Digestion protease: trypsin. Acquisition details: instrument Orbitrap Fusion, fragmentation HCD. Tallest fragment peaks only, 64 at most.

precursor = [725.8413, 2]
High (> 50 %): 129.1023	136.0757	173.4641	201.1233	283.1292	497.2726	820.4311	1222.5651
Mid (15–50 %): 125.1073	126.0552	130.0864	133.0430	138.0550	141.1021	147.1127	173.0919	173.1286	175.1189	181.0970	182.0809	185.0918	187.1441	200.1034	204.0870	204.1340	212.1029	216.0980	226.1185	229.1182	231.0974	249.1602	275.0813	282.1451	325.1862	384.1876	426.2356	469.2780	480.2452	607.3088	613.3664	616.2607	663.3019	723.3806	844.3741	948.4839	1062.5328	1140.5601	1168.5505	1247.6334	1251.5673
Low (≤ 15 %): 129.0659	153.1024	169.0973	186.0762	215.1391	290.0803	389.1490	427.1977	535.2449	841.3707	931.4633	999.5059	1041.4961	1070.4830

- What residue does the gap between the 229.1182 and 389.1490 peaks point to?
  Observed difference: 160.0308. Matching residue: cysteine (C) with carbamidomethylation. Residue mass: 160.0306.

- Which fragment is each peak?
  182.08 y1
283.13 y2
607.31 y5
820.43 y7
948.48 y8
1062.53 y9
1222.57 y10
229.12 b2
389.15 b3
844.37 b7
535.24 b9^2
1168.55 b10
931.46 y8-17
201.12 a2
1140.56 a10
325.19 int(PQV)
426.24 int(PQVT)
133.04 imm C(cam)
136.08 imm Y

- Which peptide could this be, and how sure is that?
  {"VEC[Carbamidomethyl]NQGRPQVTY": "99%"}

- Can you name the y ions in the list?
  y1, y2, y5, y7, y8, y9 and y10.

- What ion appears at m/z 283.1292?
  The ion at m/z 283.1292 is y2, corresponding to the last 2 residues (TY), charge 1+.